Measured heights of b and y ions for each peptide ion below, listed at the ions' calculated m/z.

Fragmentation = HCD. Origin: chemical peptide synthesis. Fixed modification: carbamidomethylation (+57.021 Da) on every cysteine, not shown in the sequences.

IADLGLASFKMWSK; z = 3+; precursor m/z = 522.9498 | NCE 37
147.113 31 y1
185.128 56 b2
234.145 53 y2
300.155 45 b3
340.183 1 y5^2+
413.718 4 y6^2+
420.224 49 y3
457.234 14 y7^2+
492.752 26 y8^2+
549.294 15 y9^2+
551.265 56 y4
577.805 37 y10^2+
634.347 17 y11^2+
679.360 39 y5
691.860 8 y12^2+
727.379 7 y13^2+
826.428 29 y6
913.460 72 y7
984.497 100 y8
1097.581 14 y9
1154.603 42 y10
1267.687 2 y11

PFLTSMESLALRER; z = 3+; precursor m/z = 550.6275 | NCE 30
175.119 4 y1
245.128 25 b2
358.213 5 b3
422.754 3 y7^2+
487.275 1 y8^2+
552.795 4 y9^2+
596.311 16 y10^2+
646.835 54 y11^2+
703.377 100 y12^2+
776.911 59 y13^2+

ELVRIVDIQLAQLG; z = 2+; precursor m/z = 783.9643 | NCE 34
189.123 12 y2
243.134 5 b2
317.182 8 y3
342.202 1 b3
388.219 2 y4
413.245 7 b7^2+
469.787 12 b8^2+
498.303 7 b4
533.816 32 b9^2+
590.358 15 b10^2+
611.388 5 b5
625.877 3 b11^2+
710.456 21 b6
746.448 6 b13^2+
825.483 79 b7
938.567 45 b8
1066.625 100 b9
1179.710 22 b10
1250.747 40 b11
1378.805 17 b12

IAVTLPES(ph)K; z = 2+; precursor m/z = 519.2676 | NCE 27
147.113 16 y1
185.128 100 b2
284.197 16 b3
314.111 3 y2
385.245 14 b4
427.207 14 y7^2+
498.329 6 b5
540.207 70 y4
653.291 26 y5
724.424 12 b7
754.338 56 y6
853.407 69 y7
924.444 41 y8

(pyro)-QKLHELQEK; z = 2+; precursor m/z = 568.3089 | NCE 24
147.113 45 y1
240.134 44 b2
276.155 34 y2
353.218 55 b3
392.203 29 y6^2+
404.214 27 y3
448.745 38 y7^2+
490.277 80 b4
495.256 14 b8^2+
517.298 60 y4
619.320 49 b5
646.341 100 y5
732.404 29 b6
783.400 89 y6
860.462 31 b7
896.484 33 y7
989.505 59 b8

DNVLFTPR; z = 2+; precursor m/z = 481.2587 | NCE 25
175.119 2 y1
230.077 100 b2
272.172 8 y2
317.190 1 y5^2+
329.146 56 b3
366.724 2 y6^2+
373.219 24 y3
442.230 9 b4
520.288 91 y4
589.298 1 b5
633.372 89 y5
732.440 18 y6